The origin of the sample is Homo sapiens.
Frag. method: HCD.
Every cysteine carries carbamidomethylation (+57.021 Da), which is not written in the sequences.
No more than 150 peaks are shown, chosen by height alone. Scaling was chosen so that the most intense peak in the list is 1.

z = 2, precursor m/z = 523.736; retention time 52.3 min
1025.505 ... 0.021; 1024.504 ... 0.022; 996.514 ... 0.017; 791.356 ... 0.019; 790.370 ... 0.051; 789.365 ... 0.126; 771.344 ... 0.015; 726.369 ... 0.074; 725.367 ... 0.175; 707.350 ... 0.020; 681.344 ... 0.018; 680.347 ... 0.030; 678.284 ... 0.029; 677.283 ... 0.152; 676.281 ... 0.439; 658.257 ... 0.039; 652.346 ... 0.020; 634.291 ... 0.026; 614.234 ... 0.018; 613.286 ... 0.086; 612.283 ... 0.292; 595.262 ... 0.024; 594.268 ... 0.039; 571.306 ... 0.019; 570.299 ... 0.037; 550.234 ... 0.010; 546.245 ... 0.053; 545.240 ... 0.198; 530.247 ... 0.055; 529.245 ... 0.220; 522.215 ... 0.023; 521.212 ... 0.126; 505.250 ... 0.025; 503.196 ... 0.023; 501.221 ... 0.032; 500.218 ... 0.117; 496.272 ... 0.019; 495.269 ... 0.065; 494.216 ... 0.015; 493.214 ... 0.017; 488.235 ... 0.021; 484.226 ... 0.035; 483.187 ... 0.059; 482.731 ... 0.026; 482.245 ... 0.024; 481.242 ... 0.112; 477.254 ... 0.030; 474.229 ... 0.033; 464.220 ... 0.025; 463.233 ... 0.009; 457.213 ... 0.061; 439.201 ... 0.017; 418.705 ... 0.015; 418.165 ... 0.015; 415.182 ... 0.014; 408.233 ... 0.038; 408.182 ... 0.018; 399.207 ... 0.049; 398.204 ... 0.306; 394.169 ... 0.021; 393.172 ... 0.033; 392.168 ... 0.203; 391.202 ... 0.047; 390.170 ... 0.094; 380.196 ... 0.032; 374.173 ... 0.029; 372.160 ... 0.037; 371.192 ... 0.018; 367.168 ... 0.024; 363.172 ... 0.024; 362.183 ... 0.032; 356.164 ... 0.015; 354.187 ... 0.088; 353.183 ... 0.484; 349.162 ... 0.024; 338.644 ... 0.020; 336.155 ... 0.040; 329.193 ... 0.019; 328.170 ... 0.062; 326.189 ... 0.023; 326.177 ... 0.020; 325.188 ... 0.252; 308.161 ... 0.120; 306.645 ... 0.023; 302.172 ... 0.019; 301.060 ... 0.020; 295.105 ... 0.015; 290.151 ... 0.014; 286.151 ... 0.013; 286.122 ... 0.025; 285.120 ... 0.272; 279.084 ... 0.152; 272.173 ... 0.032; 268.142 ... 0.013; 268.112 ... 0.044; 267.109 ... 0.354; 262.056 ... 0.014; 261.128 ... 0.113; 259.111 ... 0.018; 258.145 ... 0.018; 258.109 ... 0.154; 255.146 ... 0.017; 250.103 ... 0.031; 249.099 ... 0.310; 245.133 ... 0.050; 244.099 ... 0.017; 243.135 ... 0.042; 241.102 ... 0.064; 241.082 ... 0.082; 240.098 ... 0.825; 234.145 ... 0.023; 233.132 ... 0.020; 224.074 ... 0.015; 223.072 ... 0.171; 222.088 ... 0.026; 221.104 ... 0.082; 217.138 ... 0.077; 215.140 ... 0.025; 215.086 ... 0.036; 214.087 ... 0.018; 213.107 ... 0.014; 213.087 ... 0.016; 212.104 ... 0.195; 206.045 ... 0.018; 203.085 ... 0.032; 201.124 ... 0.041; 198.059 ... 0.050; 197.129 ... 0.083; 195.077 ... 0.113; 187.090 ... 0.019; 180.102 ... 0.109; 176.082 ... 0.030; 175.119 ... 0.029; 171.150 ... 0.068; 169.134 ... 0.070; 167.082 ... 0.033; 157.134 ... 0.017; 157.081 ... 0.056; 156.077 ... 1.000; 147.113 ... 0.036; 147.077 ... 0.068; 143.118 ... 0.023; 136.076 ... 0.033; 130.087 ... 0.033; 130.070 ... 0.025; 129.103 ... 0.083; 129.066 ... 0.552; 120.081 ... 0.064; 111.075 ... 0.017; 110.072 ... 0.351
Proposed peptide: EQIM(ox)MLEH (weak, 55%) or EQIMM(ox)LEH (weak, 45%)
From protein: Guanylate-binding protein 6 (GBP6, Q6ZN66) | Measured neutral mass: 1045.457 Da
Fragment ions, taking the likeliest candidate:
  110.07 Imm-H
  111.08 Imm-H isotope
  156.08 y1
  157.08 y1 isotope
  215.14 internal LE-CO
  217.14 internal ML-CO
  233.13 internal IM(ox)-CO
  240.10 b2-H2O
  241.08 b2-NH3
  241.10 b2-H2O isotope
  243.14 internal LE
  245.13 internal ML
  258.11 b2
  259.11 b2 isotope
  261.13 internal IM(ox)
  267.11 y2-H2O
  268.11 y2-H2O isotope
  279.08 internal M(ox)M
  285.12 y2
  286.12 y2 isotope
  306.65 y5-CH4SO^2
  338.64 y5^2
  353.18 b3-H2O
  354.19 b3-H2O isotope
  356.16 internal MLE-H2O
  371.19 b3
  374.17 internal MLE
  380.20 y3-H2O
  392.17 internal IM(ox)M
  393.17 internal IM(ox)M isotope
  398.20 y3
  399.21 y3 isotope
  500.22 b4-H2O
  501.22 b4-H2O isotope
  505.25 internal IM(ox)ML
  521.21 internal M(ox)MLE
  522.22 internal M(ox)MLE isotope
  529.25 y4
  530.25 y4 isotope
  612.28 y5-CH4SO
  613.29 y5-CH4SO isotope
  676.28 y5
  677.28 y5 isotope
  678.28 y5 2nd isotope
  725.37 y6-CH4SO
  726.37 y6-CH4SO isotope
  789.37 y6
  790.37 y6 isotope